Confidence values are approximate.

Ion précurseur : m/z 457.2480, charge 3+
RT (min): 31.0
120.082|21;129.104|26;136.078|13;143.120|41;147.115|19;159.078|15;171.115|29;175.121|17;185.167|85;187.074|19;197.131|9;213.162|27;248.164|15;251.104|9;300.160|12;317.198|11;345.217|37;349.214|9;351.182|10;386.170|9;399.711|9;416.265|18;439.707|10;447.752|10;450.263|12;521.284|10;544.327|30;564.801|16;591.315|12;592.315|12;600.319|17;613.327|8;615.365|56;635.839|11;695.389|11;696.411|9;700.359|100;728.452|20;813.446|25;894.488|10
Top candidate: VAASFAQHNVPTK
Probability correct: 90%
Alternatives: none
Matched intensity: 35%
Bonds covered: 9 of 12
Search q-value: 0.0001
Taxon: Leuconostoc gasicomitatum
Observed mass: 1368.722 Da
Stretches of unproven order: A6-Q7, H8-V10
Peak identities:
147.115 y1
248.164 y2
345.217 y3
695.389 y6
894.488 y8
447.752 y8++
521.284 y9++
564.801 y10++
600.319 y11++
635.839 y12++
171.115 b2
129.104 y1-H2O
591.315 y11-H2O++
143.120 a2
351.182 internal HNV
120.082 imm F
Likely also present: GEIAQVAAR, charge 2, m/z 457.76; its peaks: y1 175.121, b2 187.074, b3 300.160, y3 317.198, y4 416.265, y5 544.327, y6 615.365, y7 728.452

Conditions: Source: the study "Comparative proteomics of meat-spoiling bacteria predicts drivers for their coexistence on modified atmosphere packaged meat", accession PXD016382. Proteolysis: trypsin. Instrument: Q Exactive HF-X; fragmentation: HCD.